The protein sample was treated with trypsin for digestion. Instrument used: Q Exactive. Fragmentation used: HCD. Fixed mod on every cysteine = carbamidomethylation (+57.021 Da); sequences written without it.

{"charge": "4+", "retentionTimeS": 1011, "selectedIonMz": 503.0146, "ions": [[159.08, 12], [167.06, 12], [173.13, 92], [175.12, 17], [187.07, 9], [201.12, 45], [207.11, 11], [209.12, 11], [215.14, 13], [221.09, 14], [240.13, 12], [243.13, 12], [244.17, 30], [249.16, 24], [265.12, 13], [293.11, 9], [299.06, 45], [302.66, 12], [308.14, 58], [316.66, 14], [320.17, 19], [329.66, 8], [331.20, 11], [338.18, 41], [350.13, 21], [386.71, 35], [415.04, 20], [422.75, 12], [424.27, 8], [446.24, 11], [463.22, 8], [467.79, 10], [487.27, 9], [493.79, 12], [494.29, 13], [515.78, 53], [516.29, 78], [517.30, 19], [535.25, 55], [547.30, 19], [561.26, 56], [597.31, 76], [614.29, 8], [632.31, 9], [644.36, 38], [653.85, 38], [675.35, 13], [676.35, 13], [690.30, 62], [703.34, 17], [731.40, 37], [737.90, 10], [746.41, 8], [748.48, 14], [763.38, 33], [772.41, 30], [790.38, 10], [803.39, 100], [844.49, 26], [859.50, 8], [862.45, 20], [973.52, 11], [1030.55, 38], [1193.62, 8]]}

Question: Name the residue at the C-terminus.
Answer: K (lysine).

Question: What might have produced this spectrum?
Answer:
1. YEKNPALYGELSKGQSPK | 99%

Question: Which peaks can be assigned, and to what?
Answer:
* 244.17 = y_2
* 265.12 = a_2
* 293.11 = b_2
* 308.14 = b_5-17^2
* 316.66 = b_5^2
* 331.20 = y_3
* 350.13 = internal-YGE
* 422.75 = y_8^2
* 463.22 = internal-LYGE
* 487.27 = y_9^2
* 515.78 = y_10^2
* 516.29 = y_5
* 535.25 = b_4
* 597.31 = y_11^2
* 614.29 = b_5-18
* 632.31 = b_5
* 653.85 = y_12^2
* 703.34 = b_6
* 731.40 = y_7
* 737.90 = y_14^2
* 844.49 = y_8
* 973.52 = y_9
* 1030.55 = y_10
* 1193.62 = y_11
Likely interfering peptide: SLLEDEAAR [z=2] - y_1 175.12, b_2 201.12, y_4 446.24, y_5 561.26, y_6 690.30, y_7 803.39